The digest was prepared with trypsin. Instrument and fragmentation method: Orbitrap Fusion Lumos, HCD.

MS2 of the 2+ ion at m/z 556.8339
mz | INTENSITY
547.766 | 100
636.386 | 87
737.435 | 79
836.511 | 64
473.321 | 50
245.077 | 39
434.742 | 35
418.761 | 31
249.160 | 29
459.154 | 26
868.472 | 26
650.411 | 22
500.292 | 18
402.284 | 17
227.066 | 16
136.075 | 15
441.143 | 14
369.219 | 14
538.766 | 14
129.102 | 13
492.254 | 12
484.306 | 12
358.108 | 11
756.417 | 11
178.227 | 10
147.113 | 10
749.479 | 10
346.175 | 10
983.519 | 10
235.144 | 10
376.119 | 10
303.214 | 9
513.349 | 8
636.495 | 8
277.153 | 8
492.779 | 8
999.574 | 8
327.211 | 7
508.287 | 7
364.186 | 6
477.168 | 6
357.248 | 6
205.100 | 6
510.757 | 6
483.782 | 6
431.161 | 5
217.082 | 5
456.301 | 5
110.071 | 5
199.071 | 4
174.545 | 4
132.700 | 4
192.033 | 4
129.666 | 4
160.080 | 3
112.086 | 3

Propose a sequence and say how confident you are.
LYSVHRPIK
Posterior probability: 0.99

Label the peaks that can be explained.
110.071 is imm(H) | 112.086 is imm(R-NH3) | 129.102 is y1-H2O | 136.075 is imm(Y) | 147.113 is y1 | 249.160 is a2 | 277.153 is b2 | 346.175 is b3-H2O | 357.248 is y3 | 364.186 is b3 | 418.761 is y7++ | 483.782 is b8++ | 500.292 is y8++ | 513.349 is y4 | 650.411 is y5 | 749.479 is y6 | 756.417 is b6 | 836.511 is y7 | 999.574 is y8
Likely also present: EDMTYAVRK (2+), giving 245.077 is b2 | 303.214 is y2 | 376.119 is b3 | 402.284 is y3 | 473.321 is y4 | 477.168 is b4 | 636.386 is y5 | 737.435 is y6 | 868.472 is y7